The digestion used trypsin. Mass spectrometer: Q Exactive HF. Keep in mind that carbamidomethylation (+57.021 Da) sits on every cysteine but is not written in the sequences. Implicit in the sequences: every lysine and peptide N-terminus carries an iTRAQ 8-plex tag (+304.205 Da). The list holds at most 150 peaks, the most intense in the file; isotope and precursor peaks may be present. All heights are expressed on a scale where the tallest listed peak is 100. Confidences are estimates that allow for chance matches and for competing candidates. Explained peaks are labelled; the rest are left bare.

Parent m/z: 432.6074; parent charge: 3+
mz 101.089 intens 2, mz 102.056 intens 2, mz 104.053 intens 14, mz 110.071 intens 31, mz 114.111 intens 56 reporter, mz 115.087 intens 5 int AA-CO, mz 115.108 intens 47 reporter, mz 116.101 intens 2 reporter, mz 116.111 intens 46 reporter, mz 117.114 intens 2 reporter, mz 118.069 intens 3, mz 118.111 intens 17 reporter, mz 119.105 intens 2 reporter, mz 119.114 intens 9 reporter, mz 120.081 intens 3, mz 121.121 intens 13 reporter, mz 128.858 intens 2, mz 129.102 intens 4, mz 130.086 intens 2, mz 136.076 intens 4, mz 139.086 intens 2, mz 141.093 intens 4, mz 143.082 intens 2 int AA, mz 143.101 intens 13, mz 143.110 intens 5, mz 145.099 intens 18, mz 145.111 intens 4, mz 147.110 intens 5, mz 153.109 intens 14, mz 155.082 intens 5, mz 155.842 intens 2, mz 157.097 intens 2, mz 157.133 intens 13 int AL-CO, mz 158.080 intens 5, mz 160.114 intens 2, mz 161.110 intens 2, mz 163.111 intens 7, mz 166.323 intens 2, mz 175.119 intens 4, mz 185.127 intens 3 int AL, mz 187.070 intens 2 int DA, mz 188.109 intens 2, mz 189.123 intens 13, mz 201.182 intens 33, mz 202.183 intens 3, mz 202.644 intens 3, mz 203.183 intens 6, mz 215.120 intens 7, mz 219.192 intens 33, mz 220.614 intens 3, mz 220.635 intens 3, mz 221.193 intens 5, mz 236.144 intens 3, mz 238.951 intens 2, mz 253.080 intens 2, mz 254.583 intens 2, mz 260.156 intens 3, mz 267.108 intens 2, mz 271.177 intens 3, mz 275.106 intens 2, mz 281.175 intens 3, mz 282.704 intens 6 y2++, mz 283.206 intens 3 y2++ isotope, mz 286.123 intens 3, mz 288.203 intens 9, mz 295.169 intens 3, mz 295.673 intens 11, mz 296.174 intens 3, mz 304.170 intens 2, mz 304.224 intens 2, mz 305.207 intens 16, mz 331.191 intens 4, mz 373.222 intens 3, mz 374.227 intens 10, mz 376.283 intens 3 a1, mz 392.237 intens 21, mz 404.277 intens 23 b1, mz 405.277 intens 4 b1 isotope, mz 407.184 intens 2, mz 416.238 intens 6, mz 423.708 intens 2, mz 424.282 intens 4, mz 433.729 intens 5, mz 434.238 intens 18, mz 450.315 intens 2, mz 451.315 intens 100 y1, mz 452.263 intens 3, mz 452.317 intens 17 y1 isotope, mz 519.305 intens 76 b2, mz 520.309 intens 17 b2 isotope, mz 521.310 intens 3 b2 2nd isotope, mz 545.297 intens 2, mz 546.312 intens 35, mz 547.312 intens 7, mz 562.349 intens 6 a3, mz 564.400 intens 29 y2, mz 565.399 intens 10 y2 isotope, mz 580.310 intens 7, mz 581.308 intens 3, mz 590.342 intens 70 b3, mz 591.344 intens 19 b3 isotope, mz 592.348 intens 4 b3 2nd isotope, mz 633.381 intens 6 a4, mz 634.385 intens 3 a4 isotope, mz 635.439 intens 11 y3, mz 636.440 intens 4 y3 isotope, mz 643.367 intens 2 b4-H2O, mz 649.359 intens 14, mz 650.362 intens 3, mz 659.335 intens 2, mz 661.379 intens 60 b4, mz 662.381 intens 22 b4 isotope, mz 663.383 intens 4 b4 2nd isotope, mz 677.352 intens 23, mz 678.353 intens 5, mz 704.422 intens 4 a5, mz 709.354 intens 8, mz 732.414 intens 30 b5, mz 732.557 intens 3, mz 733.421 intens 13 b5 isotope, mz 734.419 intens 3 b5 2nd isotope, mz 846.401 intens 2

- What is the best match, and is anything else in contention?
  VDAAALK
Posterior probability: 99%

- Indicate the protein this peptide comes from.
  Carboxypeptidase (C7M84_002022, A0A423TS39), residues 119 to 125.